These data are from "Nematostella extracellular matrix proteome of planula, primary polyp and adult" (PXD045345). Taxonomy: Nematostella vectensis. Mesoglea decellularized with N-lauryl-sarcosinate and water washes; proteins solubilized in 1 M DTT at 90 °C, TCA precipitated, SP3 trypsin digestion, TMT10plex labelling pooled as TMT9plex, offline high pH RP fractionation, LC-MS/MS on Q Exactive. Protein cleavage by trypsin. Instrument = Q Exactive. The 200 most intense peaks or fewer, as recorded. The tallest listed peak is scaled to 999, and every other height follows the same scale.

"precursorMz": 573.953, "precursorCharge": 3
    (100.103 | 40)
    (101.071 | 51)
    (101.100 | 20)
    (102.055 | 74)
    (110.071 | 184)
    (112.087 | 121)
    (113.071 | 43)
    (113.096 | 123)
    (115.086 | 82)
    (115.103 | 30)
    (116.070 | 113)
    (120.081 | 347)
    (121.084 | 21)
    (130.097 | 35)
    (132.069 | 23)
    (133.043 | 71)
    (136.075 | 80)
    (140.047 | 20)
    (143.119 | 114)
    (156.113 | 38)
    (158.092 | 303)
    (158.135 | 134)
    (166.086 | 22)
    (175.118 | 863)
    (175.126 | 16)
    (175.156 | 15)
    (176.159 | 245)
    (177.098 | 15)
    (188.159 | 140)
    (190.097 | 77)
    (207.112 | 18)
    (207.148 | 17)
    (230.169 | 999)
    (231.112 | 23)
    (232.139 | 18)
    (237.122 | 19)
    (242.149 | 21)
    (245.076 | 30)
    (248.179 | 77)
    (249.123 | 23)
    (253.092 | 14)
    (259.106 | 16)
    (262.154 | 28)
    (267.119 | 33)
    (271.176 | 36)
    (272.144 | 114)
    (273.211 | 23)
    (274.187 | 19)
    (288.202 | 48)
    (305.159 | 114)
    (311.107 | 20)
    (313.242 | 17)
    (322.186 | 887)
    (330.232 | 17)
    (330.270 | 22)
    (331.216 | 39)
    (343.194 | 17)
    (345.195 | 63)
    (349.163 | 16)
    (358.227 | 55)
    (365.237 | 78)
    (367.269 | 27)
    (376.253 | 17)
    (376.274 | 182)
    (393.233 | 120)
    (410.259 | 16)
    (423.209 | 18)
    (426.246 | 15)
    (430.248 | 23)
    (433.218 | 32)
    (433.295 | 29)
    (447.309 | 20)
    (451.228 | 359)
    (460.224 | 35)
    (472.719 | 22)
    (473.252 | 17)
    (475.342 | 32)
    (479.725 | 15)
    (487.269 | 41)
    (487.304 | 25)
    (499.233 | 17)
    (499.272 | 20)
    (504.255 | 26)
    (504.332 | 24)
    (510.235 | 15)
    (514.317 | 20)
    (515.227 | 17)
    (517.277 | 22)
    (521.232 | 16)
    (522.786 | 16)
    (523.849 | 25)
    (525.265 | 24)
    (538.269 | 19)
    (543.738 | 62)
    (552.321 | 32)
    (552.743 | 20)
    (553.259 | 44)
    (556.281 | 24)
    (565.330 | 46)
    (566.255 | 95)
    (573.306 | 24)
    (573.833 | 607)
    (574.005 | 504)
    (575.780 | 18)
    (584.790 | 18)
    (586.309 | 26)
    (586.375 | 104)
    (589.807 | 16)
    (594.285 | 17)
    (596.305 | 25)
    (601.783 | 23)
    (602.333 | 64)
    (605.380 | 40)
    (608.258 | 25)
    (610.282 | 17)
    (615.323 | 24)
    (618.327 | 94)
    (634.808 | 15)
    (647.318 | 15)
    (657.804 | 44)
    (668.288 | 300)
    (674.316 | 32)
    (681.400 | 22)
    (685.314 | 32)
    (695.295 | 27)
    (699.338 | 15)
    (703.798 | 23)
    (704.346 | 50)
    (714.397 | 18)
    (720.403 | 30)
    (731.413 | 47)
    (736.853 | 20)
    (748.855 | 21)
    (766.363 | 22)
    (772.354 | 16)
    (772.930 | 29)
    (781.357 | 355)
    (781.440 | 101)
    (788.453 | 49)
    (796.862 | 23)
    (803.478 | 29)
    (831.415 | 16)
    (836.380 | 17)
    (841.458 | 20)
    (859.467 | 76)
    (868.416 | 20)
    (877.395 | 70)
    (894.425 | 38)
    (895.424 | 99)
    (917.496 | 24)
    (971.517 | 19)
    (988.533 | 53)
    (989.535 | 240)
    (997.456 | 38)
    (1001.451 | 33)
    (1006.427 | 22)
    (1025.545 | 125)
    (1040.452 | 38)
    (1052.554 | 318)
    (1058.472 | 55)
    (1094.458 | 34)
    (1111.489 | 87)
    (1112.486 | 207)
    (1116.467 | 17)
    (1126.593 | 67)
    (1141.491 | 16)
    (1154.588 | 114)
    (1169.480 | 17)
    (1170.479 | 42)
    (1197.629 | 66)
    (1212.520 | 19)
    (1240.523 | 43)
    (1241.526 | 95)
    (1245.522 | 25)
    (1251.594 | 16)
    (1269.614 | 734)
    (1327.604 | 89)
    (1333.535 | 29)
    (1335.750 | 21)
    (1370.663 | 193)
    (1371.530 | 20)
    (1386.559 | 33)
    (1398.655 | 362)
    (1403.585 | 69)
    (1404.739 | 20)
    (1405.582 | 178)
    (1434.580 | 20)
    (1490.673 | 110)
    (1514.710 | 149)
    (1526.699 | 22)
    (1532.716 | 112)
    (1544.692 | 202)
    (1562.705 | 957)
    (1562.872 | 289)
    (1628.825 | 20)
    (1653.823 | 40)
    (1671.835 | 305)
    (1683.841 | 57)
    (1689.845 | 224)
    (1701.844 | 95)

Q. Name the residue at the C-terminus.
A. R (arginine).

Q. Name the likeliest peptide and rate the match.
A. [TMT6plex]-YC[Carbamidomethyl]DK[TMT6plex]EDEFR (99%)

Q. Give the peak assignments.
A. 102.06 is imm. E, 112.09 is imm. R-17, 120.08 is imm. F, 121.08 is imm. F isotope, 133.04 is imm. C(cam), 136.08 is imm. Y, 158.09 is y1-17, 175.12 is y1, 230.17 is intact tag, 305.16 is y2-17, 322.19 is y2, 365.24 is a1, 393.23 is b1, 433.22 is y3-18, 451.23 is y3, 525.27 is a2, 553.26 is b2, 566.26 is y4, 575.78 is y7-17^2+, 602.33 is internal-DK[TMT6plex]E, 668.29 is b3, 695.30 is y5, 1025.55 is b4, 1052.55 is y6, 1126.59 is a5, 1154.59 is b5, 1251.59 is b6-18, 1269.61 is b6, 1327.60 is y8, 1370.66 is a7, 1398.66 is b7

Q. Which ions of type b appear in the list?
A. b1, b2, b3, b4, b5, b6 and b7.

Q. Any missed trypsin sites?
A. It contains 1, located after K4.